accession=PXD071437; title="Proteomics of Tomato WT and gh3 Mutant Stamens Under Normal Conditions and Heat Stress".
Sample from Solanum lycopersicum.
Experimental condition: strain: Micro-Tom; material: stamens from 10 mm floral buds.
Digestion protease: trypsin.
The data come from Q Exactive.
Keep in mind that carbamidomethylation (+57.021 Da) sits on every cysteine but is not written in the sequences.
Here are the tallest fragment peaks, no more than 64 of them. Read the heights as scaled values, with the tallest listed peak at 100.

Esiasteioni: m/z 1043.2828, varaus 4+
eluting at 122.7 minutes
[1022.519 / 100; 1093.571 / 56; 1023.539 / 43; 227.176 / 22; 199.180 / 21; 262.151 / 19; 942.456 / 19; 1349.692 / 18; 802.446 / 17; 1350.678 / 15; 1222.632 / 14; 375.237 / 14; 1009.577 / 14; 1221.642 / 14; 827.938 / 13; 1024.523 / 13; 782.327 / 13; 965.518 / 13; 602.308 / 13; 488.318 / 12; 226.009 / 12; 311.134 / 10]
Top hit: ILLDIADALEAKEEEILAENEADVAAAQQAGYENALISR (good)
Mods: none
Chemical formula: C180H293N47O66
Calculated mass: 4169.1016 Da
Error: +0.1 ppm
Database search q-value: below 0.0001
Taxon: Solanum lycopersicum
Neutral mass: 4169.102 Da
Order taken from the database: L3-A27, E33-A35, S38-R39
Labelled peaks: a2 199.18; b2 227.18; y2 262.15; y3 375.24; y4 488.32; y11-18^2 602.31; y7 802.45; y8 965.52; y9 1022.52; y10 1093.57; y11 1221.64; y12 1349.69